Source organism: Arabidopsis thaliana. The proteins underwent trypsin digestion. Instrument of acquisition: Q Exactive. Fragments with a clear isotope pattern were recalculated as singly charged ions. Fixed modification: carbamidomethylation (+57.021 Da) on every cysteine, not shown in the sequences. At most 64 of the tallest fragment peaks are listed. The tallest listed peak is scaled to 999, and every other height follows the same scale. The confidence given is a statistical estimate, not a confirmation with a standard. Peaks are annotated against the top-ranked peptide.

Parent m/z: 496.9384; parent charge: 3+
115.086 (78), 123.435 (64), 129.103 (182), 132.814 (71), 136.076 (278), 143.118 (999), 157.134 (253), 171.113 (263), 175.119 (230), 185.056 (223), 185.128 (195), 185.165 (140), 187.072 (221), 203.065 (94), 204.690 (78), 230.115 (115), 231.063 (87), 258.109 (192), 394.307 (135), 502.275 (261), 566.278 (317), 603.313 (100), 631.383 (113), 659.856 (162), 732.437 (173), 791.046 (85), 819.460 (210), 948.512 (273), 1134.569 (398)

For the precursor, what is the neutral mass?
Take the m/z, subtract 1.00728, multiply what remains by 3, and you get 1487.793 Da.

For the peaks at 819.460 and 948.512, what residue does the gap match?
That is a gap of 129.052, so it matches glutamate (E) (residue mass 129.043).

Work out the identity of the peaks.
175.12 [y1 +R], 631.38 [y6], 732.44 [y7 +T], 819.46 [y8 +S], 948.51 [y9 +E], 1134.57 [y11 +AD], 603.31 [y12 2+ +A], 659.86 [y13 2+ +L], 171.11 [b2 +GI], 143.12 [a2], 157.13 [int(LA-CO)], 185.13 [int(LA)], 187.07 [int(AD)], 258.11 [int(AAD)]

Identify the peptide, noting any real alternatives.
GILAADESTGTIGKR
Est. probability: 0.99

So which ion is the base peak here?
Peak at m/z 143.118, assigned a2: the first 2 residues (GI), charge 1+, minus CO.

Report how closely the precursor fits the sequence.
Calculated m/z: 496.9387; error: -0.7 ppm.